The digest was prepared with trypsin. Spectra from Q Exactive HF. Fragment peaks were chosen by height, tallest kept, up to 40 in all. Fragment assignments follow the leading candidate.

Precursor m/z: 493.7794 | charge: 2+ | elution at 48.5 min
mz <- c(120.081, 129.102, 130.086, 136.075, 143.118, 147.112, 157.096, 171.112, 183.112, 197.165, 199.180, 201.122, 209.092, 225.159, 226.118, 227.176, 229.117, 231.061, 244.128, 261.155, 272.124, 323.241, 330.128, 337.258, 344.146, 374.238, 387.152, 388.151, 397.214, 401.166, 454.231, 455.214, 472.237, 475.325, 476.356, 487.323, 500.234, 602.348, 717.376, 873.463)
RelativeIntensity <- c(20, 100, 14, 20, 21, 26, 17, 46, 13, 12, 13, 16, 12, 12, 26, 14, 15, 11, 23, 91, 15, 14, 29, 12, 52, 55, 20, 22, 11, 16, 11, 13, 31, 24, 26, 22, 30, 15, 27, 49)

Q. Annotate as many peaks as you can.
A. [(147.112, "y1"), (261.155, "y2"), (374.238, "y3"), (487.323, "y4"), (602.348, "y5"), (717.376, "y6"), (873.463, "y8"), (171.112, "b2"), (500.234, "b5"), (129.102, "y1-18"), (130.086, "y1-17"), (244.128, "y2-17"), (143.118, "a2"), (472.237, "a5"), (157.096, "internal GV"), (199.180, "internal LL-28"), (201.122, "internal DL-28"), (227.176, "internal LL"), (229.117, "internal DL"), (231.061, "internal DD"), (272.124, "internal GVD"), (330.128, "internal VDD"), (344.146, "internal DDL"), (387.152, "internal GVDD")]

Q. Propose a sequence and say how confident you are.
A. IGVDDLLNK
Probability correct: 0.99

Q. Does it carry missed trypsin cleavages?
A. Missed cleavages: none.

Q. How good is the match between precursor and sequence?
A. With a calculated m/z of 493.7795, the error comes to -0.2 ppm.